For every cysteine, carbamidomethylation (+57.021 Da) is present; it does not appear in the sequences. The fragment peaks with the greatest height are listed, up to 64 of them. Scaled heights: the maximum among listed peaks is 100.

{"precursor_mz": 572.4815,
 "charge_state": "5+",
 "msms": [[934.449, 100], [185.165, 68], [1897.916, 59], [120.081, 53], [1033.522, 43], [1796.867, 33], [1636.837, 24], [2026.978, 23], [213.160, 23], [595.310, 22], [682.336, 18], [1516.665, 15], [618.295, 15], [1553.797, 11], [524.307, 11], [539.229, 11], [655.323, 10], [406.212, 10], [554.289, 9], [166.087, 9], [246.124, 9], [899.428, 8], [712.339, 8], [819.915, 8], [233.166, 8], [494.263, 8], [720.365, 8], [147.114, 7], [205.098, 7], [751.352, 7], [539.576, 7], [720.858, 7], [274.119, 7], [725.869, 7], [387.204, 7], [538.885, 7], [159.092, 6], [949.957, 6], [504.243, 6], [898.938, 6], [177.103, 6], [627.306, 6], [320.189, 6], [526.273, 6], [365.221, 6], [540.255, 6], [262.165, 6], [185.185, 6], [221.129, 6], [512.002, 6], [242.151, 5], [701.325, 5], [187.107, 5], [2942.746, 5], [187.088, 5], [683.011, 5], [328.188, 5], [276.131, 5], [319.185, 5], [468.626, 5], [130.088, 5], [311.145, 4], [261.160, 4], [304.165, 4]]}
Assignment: SWLQGEIFTCSVVHEALHNHHTQK
Estimated probability: 90%
Modified residues: only the fixed ones; Molecular formula: C126H188N38O37S; Theoretical neutral mass: 2857.3718 Da; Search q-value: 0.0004; Residues the ladder does not order: S1-W2, Q4-E6, S11-V12, V13-Q23
Matched peaks:
m/z 120.081: F immonium
m/z 130.088: y1-NH3+
m/z 147.114: y1+
m/z 159.092: W immonium
m/z 246.124: a2+
m/z 274.119: b2+
m/z 387.204: b3+
m/z 682.336: y17+++
m/z 701.325: b6+
m/z 725.869: y12++
m/z 898.938: y15++
m/z 1636.837: y14+
m/z 1796.867: y15+
m/z 1897.916: y16+
m/z 2026.978: y17-H2O+

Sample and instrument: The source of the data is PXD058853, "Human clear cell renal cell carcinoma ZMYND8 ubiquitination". In terms of species, the sample is from Homo sapiens. Sample details: strain: HEK293T; material: cell lysate immunoprecipitate; genotype: overexpression of tagged ZMYND8, ubiquitin and SPOP. Digest: trypsin. Spectra were acquired on LTQ Orbitrap Elite. The peak lists were processed by MaxQuant, which moves fragments of known charge to their 1+ m/z.